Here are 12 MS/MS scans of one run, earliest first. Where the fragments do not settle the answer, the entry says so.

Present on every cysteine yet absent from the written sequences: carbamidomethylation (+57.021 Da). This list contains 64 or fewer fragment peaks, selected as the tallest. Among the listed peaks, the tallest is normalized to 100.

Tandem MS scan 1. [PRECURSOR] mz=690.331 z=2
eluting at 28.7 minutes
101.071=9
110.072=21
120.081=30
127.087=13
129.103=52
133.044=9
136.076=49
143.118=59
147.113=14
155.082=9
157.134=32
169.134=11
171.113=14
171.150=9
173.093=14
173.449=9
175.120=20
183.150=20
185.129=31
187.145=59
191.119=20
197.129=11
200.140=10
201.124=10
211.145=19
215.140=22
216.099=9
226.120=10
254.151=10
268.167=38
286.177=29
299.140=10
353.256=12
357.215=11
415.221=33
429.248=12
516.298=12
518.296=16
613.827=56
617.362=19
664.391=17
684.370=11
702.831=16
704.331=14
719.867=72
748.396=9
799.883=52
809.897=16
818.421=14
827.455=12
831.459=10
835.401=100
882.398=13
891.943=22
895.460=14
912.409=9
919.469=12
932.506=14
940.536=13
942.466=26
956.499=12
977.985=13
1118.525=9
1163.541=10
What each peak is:
175.120,y1 +R
748.396,y7
895.460,y8 +F
155.082,b2 +GP
226.120,b3 +A
127.087,a2
101.071,Imm-Q
120.081,Imm-F
Peptide call: GPADGSFASSLSQR
Posterior probability: 90%
PTMs: none
Elemental formula: C57H90N18O22

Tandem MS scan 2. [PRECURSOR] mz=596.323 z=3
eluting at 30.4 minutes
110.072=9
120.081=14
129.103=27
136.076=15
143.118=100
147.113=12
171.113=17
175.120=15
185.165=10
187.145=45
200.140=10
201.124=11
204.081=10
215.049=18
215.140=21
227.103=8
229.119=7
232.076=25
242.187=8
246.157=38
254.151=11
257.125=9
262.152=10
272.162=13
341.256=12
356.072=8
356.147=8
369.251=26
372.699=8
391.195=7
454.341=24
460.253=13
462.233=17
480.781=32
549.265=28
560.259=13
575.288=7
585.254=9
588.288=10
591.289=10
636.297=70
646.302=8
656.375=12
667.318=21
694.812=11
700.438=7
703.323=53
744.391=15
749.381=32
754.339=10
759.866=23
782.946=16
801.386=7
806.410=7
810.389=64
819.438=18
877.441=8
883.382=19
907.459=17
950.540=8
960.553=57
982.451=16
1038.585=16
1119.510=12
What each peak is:
175.120,y1 +R
262.152,y2 +S
391.195,y3 +E
462.233,y4 +A
549.265,y5 +S
636.297,y6 +S
749.381,y7 +L
877.441,y8 +Q
667.318,y12++
242.187,b2 +IK
341.256,b3 +V
454.341,b4 +I
1038.585,b9
356.147,internal PEE
585.254,internal PEETQ
Peptide call: IKVIPEETQLSSAESR
Posterior probability: 99%
PTMs: none
Elemental formula: C76H131N21O28

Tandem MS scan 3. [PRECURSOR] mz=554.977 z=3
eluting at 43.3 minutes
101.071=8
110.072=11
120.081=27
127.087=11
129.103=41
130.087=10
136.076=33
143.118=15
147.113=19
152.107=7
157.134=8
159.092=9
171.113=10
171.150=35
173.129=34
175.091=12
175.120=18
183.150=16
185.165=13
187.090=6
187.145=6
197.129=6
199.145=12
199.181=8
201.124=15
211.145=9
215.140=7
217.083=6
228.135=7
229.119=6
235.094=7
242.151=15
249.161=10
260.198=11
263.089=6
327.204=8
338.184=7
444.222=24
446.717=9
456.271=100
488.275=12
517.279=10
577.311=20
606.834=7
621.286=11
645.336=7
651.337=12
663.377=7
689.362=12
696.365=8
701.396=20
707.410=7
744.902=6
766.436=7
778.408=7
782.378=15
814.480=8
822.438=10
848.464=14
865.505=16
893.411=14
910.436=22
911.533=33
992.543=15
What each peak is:
175.120,y1 +R
444.222,y4 +PGD
606.834,y11++
663.377,y12++ +I
488.275,y13+++ +H
201.124,b2 +IS
338.184,b3 +H
744.902,b14++
173.129,a2
110.072,Imm-H
Peptide call: ISHILDIADLKPGDR
Posterior probability: 90%
PTMs: none
Elemental formula: C73H123N21O23

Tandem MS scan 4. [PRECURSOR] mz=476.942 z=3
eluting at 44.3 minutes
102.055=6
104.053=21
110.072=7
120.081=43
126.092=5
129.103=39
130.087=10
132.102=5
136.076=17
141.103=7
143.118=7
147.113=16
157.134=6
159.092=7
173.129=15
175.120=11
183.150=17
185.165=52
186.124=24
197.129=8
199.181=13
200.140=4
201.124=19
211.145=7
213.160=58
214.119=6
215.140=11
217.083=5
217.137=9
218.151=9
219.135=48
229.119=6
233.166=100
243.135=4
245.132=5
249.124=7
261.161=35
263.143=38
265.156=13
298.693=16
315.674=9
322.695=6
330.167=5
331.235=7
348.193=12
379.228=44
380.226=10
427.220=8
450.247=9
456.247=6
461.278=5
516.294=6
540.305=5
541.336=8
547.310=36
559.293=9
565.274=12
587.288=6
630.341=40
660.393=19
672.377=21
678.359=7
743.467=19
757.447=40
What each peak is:
147.113,y1 +K
218.151,y2 +A
331.235,y3 +I
547.310,y5 +SE
660.393,y6 +L
757.447,y7 +P
379.228,y7++
541.336,b5
672.377,b6 +M
129.103,y1-H2O
130.087,y1-NH3
200.140,y2-H2O
201.124,y2-NH3
265.156,y5-H2O++
330.167,internal LSE
427.220,internal PLSE
540.305,internal PLSEI
102.055,Imm-E
104.053,Imm-M
Peptide call: LKELGMPLSEIAK
Posterior probability: 99%
PTMs: none
Elemental formula: C64H113N15O19S

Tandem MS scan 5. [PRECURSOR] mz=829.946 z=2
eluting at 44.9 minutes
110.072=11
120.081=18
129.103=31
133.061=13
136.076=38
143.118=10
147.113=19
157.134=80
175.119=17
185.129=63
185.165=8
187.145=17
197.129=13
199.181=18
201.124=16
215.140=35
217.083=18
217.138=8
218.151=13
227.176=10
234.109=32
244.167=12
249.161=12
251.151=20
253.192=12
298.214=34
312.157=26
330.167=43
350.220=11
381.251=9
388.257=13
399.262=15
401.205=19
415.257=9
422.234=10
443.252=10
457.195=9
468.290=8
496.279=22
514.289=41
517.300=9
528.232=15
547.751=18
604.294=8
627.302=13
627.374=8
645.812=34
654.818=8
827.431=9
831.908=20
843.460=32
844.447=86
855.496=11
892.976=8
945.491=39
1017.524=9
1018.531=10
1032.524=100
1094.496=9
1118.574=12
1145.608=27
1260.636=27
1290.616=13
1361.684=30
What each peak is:
147.113,y1 +K
218.151,y2 +A
388.257,y4 +AV
517.300,y5 +E
844.447,y8 +PTE
945.491,y9 +T
1032.524,y10 +S
1145.608,y11 +I
1260.636,y12 +D
1361.684,y13 +T
185.129,b2 +AI
298.214,b3 +I
399.262,b4 +T
514.289,b5 +D
627.374,b6 +I
129.103,y1-H2O
201.124,y2-NH3
381.251,b4-H2O
496.279,b5-H2O
157.134,a2
187.145,internal IT-CO
197.129,internal IT-H2O
199.181,internal II-CO
215.140,internal IT
217.083,internal TD
227.176,internal II
312.157,internal ITD-H2O
330.167,internal ITD
443.252,internal IITD
457.195,internal PTEE
528.232,internal PTEEA
627.302,internal PTEEAV
Peptide call: AIITDISTPTEEAVAK
Posterior probability: 99%
PTMs: none
Elemental formula: C72H123N17O27

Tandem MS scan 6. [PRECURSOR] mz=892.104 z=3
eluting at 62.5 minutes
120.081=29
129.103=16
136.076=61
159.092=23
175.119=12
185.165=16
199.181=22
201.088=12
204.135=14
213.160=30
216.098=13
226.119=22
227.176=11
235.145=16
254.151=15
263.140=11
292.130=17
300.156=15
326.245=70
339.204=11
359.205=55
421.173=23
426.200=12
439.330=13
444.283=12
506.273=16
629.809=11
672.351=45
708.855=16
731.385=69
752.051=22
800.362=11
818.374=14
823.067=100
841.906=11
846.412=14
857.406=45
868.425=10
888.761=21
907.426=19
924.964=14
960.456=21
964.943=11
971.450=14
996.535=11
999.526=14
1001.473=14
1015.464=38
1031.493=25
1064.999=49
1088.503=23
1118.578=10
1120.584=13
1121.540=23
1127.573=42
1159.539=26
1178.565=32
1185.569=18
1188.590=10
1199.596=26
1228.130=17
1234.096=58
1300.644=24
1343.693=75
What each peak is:
204.135,y2 +GK
1001.473,y8
1088.503,y9 +S
1159.539,y10 +A
629.809,y11++ +V
1127.573,y21++
868.425,y24+++ +GYE
292.130,b3 +AGY
421.173,b4 +E
818.374,b8
1188.590,b12
708.855,b14++ +LD
129.103,y1-H2O
1118.578,y21-H2O++
800.362,b8-H2O
120.081,Imm-F
136.076,Imm-Y
Peptide call: AGYEPGKDVTIGLDVASSEFYRDGK
Posterior probability: 90%
PTMs: none
Elemental formula: C118H180N30O41
Probably mixed in: GTLSQMEAPEAQSYFANDPQFPSR [z=3] - y1 175.119, y3 359.205, y4 506.273, y6 731.385, y7 846.412, y8 960.456, y9 1031.493, y10 1178.565

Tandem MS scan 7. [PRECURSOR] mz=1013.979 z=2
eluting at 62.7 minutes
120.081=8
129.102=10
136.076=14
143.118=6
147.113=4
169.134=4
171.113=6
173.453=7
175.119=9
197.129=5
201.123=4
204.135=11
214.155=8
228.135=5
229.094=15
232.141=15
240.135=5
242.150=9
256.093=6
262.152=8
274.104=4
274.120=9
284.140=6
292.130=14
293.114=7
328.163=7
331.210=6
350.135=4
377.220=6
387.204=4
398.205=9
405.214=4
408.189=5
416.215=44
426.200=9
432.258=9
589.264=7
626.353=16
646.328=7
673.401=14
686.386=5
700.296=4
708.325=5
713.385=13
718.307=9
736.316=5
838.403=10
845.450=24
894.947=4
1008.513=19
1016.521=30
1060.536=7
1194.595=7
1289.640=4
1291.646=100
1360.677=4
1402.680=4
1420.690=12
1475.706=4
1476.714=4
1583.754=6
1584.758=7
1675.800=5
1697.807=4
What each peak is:
175.119,y1 +R
232.141,y2 +G
331.210,y3 +V
432.258,y4 +T
673.401,y6 +QL
845.450,y8 +GD
1008.513,y9 +Y
1194.595,y10 +W
1291.646,y11 +P
646.328,y11++
1420.690,y12 +E
1583.754,y13 +Y
171.113,b2 +GL
228.135,b3 +G
736.316,b7
1402.680,y12-H2O
426.200,b5-H2O
589.264,b6-H2O
718.307,b7-H2O
143.118,a2
708.325,a7
201.123,internal TV
214.155,internal QL-CO
242.150,internal QL
256.093,internal GSE-H2O
274.104,internal GSE
284.140,internal PW
293.114,internal EY
136.076,Imm-Y
1584.758,y13 isotope
Peptide call: GLGSEYEPWYGDQLTVGR
Posterior probability: 99%
PTMs: none
Elemental formula: C91H131N23O30

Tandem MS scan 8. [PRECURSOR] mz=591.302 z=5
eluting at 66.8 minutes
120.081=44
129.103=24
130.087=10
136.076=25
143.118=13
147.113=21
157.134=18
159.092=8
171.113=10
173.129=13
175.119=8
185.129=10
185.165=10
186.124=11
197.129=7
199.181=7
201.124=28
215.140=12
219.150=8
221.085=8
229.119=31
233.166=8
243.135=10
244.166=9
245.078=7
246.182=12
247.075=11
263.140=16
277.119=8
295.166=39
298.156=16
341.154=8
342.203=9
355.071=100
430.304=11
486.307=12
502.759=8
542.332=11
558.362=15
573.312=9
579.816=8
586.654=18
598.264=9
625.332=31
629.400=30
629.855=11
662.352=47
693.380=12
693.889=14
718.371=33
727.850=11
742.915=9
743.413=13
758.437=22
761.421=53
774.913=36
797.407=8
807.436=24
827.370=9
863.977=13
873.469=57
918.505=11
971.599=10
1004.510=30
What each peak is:
175.119,y1 +R
579.816,y9++
693.380,y11++ +QV
742.915,y12++ +V
807.436,y13++ +E
863.977,y14++ +I
598.264,b5
827.370,b7 +TQ
341.154,b6-H2O++
120.081,Imm-F
743.413,y12++ isotope
Peptide call: HPSEFTQVGNEIEVQVLEIDKDNRR
Posterior probability: 90%
PTMs: none
Elemental formula: C126H202N38O44

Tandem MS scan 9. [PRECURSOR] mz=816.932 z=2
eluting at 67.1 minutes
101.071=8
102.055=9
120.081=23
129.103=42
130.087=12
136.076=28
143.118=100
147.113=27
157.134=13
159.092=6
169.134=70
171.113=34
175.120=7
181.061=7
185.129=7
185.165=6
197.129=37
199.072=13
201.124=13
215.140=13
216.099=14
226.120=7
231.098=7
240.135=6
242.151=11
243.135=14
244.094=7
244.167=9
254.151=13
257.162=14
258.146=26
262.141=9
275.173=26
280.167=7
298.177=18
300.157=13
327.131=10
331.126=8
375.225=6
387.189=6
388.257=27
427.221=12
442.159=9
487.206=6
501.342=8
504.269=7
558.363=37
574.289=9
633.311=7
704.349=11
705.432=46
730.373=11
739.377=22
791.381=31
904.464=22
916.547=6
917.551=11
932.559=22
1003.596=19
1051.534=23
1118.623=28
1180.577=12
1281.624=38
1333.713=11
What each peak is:
147.113,y1 +K
275.173,y2 +Q
388.257,y3 +I
501.342,y4 +L
558.363,y5 +G
705.432,y6 +F
932.559,y8 +NI
1003.596,y9 +A
1118.623,y10 +D
1333.713,y12 +SQ
171.113,b2 +GI
300.157,b3 +E
387.189,b4 +S
129.103,y1-H2O
130.087,y1-NH3
257.162,y2-H2O
258.146,y2-NH3
143.118,a2
215.140,internal IE-CO
216.099,internal SQ
242.151,internal IQ
243.135,internal IE
244.094,internal QD
331.126,internal SQD
101.071,Imm-Q
102.055,Imm-E
120.081,Imm-F
Peptide call: GIESQDANIFGLIQK
Posterior probability: 99%
PTMs: none
Elemental formula: C72H117N19O24
Probably mixed in: GVPVTEFLSAEELDK [z=2] - b3 254.151, y2 262.141, y3 375.225, y4 504.269, y5 633.311, y6 704.349, y7 791.381, y8 904.464, y9 1051.534, y10 1180.577, y11 1281.624

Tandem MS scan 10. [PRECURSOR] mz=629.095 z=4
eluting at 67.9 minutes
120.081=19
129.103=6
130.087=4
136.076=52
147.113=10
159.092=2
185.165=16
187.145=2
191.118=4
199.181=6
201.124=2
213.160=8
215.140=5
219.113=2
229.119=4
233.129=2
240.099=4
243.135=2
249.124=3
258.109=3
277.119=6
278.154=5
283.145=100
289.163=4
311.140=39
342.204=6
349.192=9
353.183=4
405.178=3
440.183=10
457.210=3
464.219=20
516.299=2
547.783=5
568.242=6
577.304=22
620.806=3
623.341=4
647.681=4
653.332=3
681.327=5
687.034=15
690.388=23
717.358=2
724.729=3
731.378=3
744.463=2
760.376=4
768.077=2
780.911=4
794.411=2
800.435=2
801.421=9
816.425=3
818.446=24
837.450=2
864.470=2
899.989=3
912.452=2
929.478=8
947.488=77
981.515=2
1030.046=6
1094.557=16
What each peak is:
289.163,y2 +NR
717.358,y6
816.425,y7 +V
864.470,y16++
899.989,y17++ +A
981.515,y18++ +Y
1030.046,y19++ +P
687.034,y19+++
724.729,y20+++ +L
213.160,b2 +IV
342.204,b3 +E
185.165,a2
136.076,Imm-Y
Peptide call: IVELPYAGELKAGEKVVEIADNR
Posterior probability: 90%
PTMs: none
Elemental formula: C112H185N29O36

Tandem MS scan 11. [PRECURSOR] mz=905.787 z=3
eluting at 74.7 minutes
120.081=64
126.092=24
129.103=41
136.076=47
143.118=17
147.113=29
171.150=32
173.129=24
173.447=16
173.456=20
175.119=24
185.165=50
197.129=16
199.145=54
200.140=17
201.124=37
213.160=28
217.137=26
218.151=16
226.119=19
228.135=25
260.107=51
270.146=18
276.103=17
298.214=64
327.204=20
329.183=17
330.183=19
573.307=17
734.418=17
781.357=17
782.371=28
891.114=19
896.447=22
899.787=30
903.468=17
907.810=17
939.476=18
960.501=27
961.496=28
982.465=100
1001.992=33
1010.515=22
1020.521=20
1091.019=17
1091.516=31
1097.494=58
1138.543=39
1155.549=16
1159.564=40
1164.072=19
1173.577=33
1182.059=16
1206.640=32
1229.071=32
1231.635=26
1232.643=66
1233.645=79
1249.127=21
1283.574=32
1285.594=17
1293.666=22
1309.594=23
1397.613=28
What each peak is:
147.113,y1 +K
218.151,y2 +A
1001.992,y18++
1159.564,y21++ +DVT
270.146,b3 +TPA
129.103,y1-H2O
200.140,y2-H2O
201.124,y2-NH3
329.183,y3-H2O
899.787,p-H2O+++
120.081,Imm-F
136.076,Imm-Y
Peptide call: TPAKDVTSALRDYIQTFSDSATEAK
Posterior probability: 60%

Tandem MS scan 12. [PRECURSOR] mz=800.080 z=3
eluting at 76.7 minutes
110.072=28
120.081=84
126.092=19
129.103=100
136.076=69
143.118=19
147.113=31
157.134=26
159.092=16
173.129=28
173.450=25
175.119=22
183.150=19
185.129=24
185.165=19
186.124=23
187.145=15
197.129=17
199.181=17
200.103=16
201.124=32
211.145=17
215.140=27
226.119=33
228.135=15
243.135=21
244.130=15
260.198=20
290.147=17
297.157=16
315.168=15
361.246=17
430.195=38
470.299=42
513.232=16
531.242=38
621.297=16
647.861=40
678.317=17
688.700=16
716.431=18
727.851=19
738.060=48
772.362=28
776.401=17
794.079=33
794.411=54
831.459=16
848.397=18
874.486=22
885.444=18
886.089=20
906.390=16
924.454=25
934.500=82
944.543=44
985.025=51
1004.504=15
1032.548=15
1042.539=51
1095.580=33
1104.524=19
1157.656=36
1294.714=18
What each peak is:
147.113,y1 +K
260.198,y2 +L
361.246,y3 +T
716.431,y6 +NLQ
831.459,y7 +D
944.543,y8 +L
1157.656,y10 +NV
1294.714,y11 +H
647.861,y11++
934.500,y16++
985.025,y17++ +T
1042.539,y18++ +D
738.060,y19+++ +K
776.401,y20+++ +D
315.168,b3 +ADK
430.195,b4 +D
531.242,b5 +T
906.390,b8 +PYD
1104.524,b10 +VV
621.297,b11++ +H
678.317,b12++ +N
727.851,b13++ +V
129.103,y1-H2O
297.157,b3-H2O
513.232,b5-H2O
794.079,p-H2O+++
794.411,p-NH3+++
187.145,internal TL-CO
197.129,internal TL-H2O
215.140,internal TL
228.135,internal NL
244.130,internal DK
110.072,Imm-H
136.076,Imm-Y
Peptide call: ADKDTPYDVVHNVLDNLQTLK
Posterior probability: 99%
PTMs: none
Elemental formula: C105H168N28O36

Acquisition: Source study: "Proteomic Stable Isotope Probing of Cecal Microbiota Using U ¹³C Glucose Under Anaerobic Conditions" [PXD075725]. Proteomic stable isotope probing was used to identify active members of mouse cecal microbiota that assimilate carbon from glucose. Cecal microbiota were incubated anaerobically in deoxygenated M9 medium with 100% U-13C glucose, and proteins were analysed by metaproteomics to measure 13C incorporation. Conditions of this sample: organism: mouse cecal microbiota; treatment: 100% U-13C glucose labelling; medium: deoxygenated M9 medium with 0.3 g/L sodium thioglycolate; setting: anaerobic incubation. The digest was prepared with trypsin. Peptides were fragmented with HCD and the spectra were recorded on Orbitrap Fusion Lumos.